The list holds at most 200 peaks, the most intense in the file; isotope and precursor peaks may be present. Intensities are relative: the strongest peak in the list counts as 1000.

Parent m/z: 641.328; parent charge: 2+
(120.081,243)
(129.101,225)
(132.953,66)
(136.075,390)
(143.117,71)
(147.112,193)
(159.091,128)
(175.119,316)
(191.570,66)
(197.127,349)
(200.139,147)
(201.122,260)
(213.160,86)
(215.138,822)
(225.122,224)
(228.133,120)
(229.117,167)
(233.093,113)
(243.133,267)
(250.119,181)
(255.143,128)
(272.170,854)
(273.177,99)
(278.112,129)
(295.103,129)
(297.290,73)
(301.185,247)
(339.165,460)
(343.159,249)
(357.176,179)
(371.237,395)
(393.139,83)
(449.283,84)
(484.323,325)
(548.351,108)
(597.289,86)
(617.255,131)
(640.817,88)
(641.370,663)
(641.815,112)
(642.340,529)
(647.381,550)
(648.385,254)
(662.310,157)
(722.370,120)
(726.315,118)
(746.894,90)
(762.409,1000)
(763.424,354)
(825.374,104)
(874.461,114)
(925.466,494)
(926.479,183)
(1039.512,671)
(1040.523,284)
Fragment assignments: 175.12 (y1 +R), 272.17 (y2 +P), 371.24 (y3 +V), 484.32 (y4 +L), 647.38 (y5 +Y), 762.41 (y6 +D), 925.47 (y7 +Y), 1039.51 (y8 +N), 243.13 (b2 +EL), 357.18 (b3 +N), 255.14 (y2-NH3), 225.12 (b2-H2O), 339.17 (b3-H2O), 617.26 (b5-H2O), 215.14 (a2), 197.13 (internal VP), 200.14 (internal LN-CO), 213.16 (internal LV), 228.13 (internal LN), 250.12 (internal NY-CO), 278.11 (internal NY), 393.14 (internal NYD), 136.08 (immonium Y), 648.39 (y5 iso1), 1040.52 (y8 iso1)
ID: ELNYDYLVPR, probability 99%
Molecular formula: C59H88N14O18 | Calculated mass: 1280.6401 Da | Backbone bonds with an ion: 8 of 9 | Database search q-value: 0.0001 | Species: Caenorhabditis elegans | Observed mass: 1280.641 Da | Order not fixed by the main ion series: E1-L2

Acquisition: Sample source (organism): Caenorhabditis elegans. Recorded for this sample: material: embryos; treatment: heat stress (26 °C); extract: GFP-Trap immunoprecipitation. The proteins were cleaved with trypsin. The spectra come from Orbitrap Exploris 480, and fragmentation was by HCD.